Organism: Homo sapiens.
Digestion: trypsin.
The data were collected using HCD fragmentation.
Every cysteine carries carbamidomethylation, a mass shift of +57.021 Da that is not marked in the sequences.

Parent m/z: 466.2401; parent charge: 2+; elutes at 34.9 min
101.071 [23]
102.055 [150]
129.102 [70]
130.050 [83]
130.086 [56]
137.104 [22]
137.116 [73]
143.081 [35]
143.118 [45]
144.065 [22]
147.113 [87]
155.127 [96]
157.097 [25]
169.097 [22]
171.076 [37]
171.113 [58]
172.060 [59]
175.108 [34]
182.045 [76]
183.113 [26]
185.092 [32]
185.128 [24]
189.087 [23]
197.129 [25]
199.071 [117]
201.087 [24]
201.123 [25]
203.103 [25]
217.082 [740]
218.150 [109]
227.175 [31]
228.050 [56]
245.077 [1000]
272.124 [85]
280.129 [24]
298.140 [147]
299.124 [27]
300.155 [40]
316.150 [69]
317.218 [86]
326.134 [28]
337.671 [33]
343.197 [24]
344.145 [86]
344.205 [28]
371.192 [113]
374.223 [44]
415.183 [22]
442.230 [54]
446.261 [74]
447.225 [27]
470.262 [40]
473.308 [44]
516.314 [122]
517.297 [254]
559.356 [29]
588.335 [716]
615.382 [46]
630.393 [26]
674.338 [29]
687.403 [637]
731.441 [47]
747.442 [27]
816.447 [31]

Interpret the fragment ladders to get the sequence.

Precursor record: m/z 466.2401 | charge 2+ | neutral mass 930.466 Da.

y series, reading in from the C-terminus, initial value water plus a proton (19.018):
y1 147.113: +128.095 = K
y2 218.150: +71.037 = A
y3 317.218: +99.068 = V
y4 446.261: +129.043 = E
y5 517.297: +71.036 = A
y6 588.335: +71.038 = A
y7 687.403: +99.068 = V
y8 816.447: +129.044 = E
From the last y ion up to MH+: 115.03 = perhaps D

The b-ion series, read from the N-terminus, with a start of 1.007 (one proton):
b2 245.077: +244.070 = perhaps D + E, or M(+15.99) + P (order unknown)
b3 344.145: +99.068 = V
b4 415.183: +71.038 = A

So far the sequence reads <115.03>EVAAEVAK, with masses in place of the unread parts.

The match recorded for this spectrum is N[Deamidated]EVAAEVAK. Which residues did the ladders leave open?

N[Deamidated] weighs 115.027, for the gap of 115.03.
Its calculated mass is 930.466 Da, and the precursor gives 930.466.

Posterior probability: 0.99
Assigned peaks: 102.055 is immonium E; 129.102 is y1-H2O; 130.086 is y1-NH3; 143.081 is internal-AA; 143.118 is internal-VA-CO; 147.113 is y1; 171.113 is internal-VA; 201.087 is internal-AE; 201.123 is y2-NH3; 217.082 is a2; 218.150 is y2; 228.050 is b2-NH3; 245.077 is b2; 272.124 is internal-AAE; 300.155 is internal-EVA; 316.150 is a3; 317.218 is y3; 326.134 is b3-H2O; 344.145 is b3; 344.205 is y7++; 371.192 is internal-EVAA; 415.183 is b4; 446.261 is y4; 517.297 is y5; 588.335 is y6; 687.403 is y7; 816.447 is y8